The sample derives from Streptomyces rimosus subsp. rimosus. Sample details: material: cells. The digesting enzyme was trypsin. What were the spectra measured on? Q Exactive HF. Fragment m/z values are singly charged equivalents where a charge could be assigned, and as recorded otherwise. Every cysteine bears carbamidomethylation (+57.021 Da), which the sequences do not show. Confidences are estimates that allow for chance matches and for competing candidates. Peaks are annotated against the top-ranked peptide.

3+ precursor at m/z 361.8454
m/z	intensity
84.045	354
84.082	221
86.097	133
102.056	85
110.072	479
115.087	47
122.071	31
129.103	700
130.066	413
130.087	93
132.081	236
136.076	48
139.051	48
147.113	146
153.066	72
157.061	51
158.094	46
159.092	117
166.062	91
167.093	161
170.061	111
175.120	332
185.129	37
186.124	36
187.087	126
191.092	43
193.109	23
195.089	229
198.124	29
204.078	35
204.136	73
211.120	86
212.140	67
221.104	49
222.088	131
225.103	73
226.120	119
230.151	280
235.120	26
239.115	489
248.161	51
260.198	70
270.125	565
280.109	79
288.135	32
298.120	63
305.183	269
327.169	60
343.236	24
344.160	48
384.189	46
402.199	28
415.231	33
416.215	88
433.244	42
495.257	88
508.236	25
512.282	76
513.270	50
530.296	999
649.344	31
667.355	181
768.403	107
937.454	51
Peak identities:
147.113,y1 +K
204.136,y2 +G
305.183,y3 +T
433.244,y4 +Q
530.296,y5 +P
667.355,y6 +H
768.403,y7 +T
129.103,y1-H2O
130.087,y1-NH3
186.124,y2-H2O
415.231,y4-H2O
416.215,y4-NH3
512.282,y5-H2O
513.270,y5-NH3
649.344,y6-H2O
937.454,y8-NH3
298.120,b2-H2O
102.056,a1
288.135,a2
327.169,int. PQT
384.189,int. PQTG
84.045,Imm-E-H2O
84.082,Imm-K-NH3
110.072,Imm-H
159.092,Imm-W
Candidates:
- EWTHPQTGK | confident
Modified residues: none | Calculated monoisotopic mass: 1082.5145 Da | Precursor mass error: -0.1 ppm | Matched intensity: 49% | Bond coverage: 7 of 8 | Observed mass: 1082.514 Da | Order not shown by the fragments: E1-W2